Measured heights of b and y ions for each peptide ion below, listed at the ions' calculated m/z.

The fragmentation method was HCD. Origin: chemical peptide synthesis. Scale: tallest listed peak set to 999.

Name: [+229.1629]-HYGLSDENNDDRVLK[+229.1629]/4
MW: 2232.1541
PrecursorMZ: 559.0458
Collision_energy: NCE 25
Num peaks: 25
265.650 59 b2^2
294.161 294 b3^2
350.703 294 b4^2
367.229 235 b1
372.768 59 y4^2
376.276 176 y1
394.219 235 b5^2
430.282 353 y5^2
451.732 235 b6^2
511.928 118 y11^3
516.253 176 b7^2
530.292 59 b2
544.817 176 y7^2
549.623 59 y12^3
573.275 59 b8^2
587.314 294 b3
601.838 411 y8^2
622.985 118 y14^3
666.359 294 y9^2
687.810 118 b10^2
700.398 235 b4
723.873 529 y10^2
767.389 999 y11^2
823.931 118 y12^2
852.442 118 y13^2

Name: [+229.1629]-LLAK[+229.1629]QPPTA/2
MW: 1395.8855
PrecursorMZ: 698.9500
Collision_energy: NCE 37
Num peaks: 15
191.103 40 y2
288.155 300 y3
343.254 350 b1
385.208 989 y4
442.820 320 b4^2
456.338 200 b2
506.850 999 b5^2
527.375 130 b3
555.376 100 b6^2
654.426 60 b8^2
870.525 20 y6
884.633 90 b4
941.562 40 y7
1012.692 130 b5
1054.646 40 y8

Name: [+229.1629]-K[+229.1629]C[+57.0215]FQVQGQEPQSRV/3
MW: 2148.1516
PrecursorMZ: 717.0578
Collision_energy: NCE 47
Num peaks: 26
118.086 30 y1
274.187 90 y2
294.218 180 b1^2
361.219 140 y3
374.233 509 b2^2
447.767 500 b3^2
489.278 90 y4
511.797 999 b4^2
561.331 280 b5^2
586.331 859 y5
587.428 210 b1
625.360 140 b6^2
653.871 140 b7^2
715.373 50 y6
717.900 50 b8^2
747.459 70 b2
782.421 20 b9^2
843.432 30 y7
894.527 60 b3
900.453 180 y8
1022.586 90 b4
1028.512 120 y9
1121.654 20 b5
1127.580 60 y10
1255.639 20 y11
1402.707 20 y12

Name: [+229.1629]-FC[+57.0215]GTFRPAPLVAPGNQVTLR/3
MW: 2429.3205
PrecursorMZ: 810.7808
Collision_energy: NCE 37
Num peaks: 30
175.119 999 y1
288.203 100 y2
377.239 166 b1
389.251 67 y3
442.751 166 y8^2
499.758 366 b6^2
537.269 133 b2
583.803 67 b8^2
594.291 133 b3
632.329 67 b9^2
688.871 266 b10^2
695.338 300 b4
730.421 133 y6
738.405 433 b11^2
773.924 633 b12^2
787.442 333 y7
842.407 166 b5
850.961 133 b14^2
884.495 733 y8
907.982 233 b15^2
947.536 200 y18^2
955.532 433 y9
972.012 300 b16^2
1021.546 133 b17^2
1027.552 233 y19^2
1054.600 266 y10
1128.612 200 b19^2
1264.737 333 y12
1432.827 400 y14
1546.840 100 b12

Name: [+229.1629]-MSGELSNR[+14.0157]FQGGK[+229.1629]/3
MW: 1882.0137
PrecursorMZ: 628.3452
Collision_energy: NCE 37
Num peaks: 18
217.152 60 y2^2
361.211 470 b1
376.276 300 y1
433.297 240 y2
448.243 210 b2
490.319 999 y3
505.264 110 b3
559.795 130 b8^2
568.822 70 y8^2
618.377 639 y4
625.364 260 y9^2
634.307 569 b4
718.396 110 y11^2
747.391 380 b5
761.912 400 y12^2
765.446 490 y5
834.423 240 b6
948.466 190 b7

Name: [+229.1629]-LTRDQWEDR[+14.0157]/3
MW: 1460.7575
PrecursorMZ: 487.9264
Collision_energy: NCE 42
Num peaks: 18
189.135 999 y1
300.705 30 b3^2
304.162 350 y2
343.254 230 b1
358.219 180 b4^2
374.175 20 y5^2
422.248 50 b5^2
433.204 300 y3
444.302 130 b2
509.739 20 y7^2
515.288 30 b6^2
579.809 20 b7^2
619.283 180 y4
637.322 50 b8^2
715.430 60 b4
747.342 70 y5
862.369 70 y6
1119.518 20 y8

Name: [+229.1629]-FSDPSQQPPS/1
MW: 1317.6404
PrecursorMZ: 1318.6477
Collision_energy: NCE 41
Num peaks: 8
203.103 220 y2
300.155 110 y3
377.239 200 b1
464.271 160 b2
579.298 999 b3
676.350 30 b4
763.382 70 b5
891.441 50 b6

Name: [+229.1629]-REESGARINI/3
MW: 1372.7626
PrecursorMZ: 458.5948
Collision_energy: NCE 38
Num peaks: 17
132.102 454 y1
193.639 545 b1^2
246.145 273 y2
258.161 454 b2^2
322.682 999 b3^2
366.198 273 b4^2
394.709 454 b5^2
430.227 999 b6^2
508.278 182 b7^2
515.330 91 y4
564.820 273 b8^2
586.367 182 y5
621.841 91 b9^2
643.389 817 y6
730.421 999 y7
859.447 363 b6
988.506 182 y9

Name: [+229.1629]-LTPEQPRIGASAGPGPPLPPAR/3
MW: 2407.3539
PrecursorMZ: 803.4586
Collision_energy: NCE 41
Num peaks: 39
175.119 400 y1
246.156 30 y2
343.209 80 y3
343.254 450 b1
374.229 80 y7^2
440.262 599 y4
444.302 509 b2
526.309 60 b7^2
553.346 70 y5
646.880 30 b10^2
650.398 180 y6
670.397 350 b4
690.396 80 b11^2
725.914 60 b12^2
747.451 240 y7
754.425 559 b13^2
757.434 40 y16^2
798.456 450 b5
802.952 90 b14^2
804.473 120 y8
805.960 230 y17^2
831.462 999 b15^2
869.989 230 y18^2
879.989 160 b16^2
895.509 30 b6
901.525 290 y9
928.515 40 b17^2
958.547 280 y10
983.037 340 y20^2
985.057 80 b18^2
1029.584 180 y11
1033.561 170 y21^2
1116.616 200 y12
1117.628 150 b21^2
1187.653 120 y13
1244.675 460 y14
1357.759 270 y15
1507.843 50 b13
1661.917 60 b15

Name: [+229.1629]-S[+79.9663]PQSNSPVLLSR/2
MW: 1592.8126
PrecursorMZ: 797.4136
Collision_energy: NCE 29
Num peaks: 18
175.119 210 y1
262.151 110 y2
375.235 90 y3
397.169 999 b1
488.319 80 y4
599.333 50 y11^2
622.280 70 b3
684.440 150 y6
771.472 100 y7
823.355 30 b5
885.515 100 y8
910.387 50 b6
972.547 130 y9
1100.606 40 y10
1106.508 40 b8
1197.659 809 y11
1219.592 20 b9
1419.708 10 b11